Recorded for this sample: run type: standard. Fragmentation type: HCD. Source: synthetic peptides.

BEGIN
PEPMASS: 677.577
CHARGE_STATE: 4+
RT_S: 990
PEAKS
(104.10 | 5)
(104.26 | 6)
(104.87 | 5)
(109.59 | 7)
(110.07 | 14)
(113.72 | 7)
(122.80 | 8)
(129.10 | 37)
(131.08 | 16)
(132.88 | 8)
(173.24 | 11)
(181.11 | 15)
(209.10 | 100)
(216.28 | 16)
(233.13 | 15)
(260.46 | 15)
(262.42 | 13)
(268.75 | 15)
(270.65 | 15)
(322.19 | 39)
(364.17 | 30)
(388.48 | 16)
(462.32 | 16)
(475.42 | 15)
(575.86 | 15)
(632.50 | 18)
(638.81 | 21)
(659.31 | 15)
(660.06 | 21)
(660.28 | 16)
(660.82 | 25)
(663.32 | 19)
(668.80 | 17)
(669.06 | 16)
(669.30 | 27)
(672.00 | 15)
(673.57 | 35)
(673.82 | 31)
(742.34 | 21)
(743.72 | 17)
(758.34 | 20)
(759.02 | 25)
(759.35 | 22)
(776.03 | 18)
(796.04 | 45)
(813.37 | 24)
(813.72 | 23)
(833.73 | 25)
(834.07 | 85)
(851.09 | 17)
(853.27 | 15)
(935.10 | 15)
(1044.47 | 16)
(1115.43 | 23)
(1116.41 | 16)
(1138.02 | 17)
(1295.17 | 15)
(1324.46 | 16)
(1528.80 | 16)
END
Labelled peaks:
- 364.17: y3
- 1115.43: y9
- 758.34: y19^3+
- 796.04: y20^3+
- 833.73: y21^3+
- 209.10: b2
- 322.19: b3
- 743.72: b19^3+
- 129.10: y1-H2O
- 181.11: a2
- 110.07: imm. H
Candidate sequences: {"AHLIAHQRIHTGEKPYEC[Carbamidomethyl]SDC[Carbamidomethyl]GK": "90%"}
Molecular formula: C114H179N37O36S2; Share of listed intensity explained: 30%; Measured neutral mass: 2706.279 Da; Order not shown by the fragments: A1-H2, A5-K14, P15-S19, C21-K23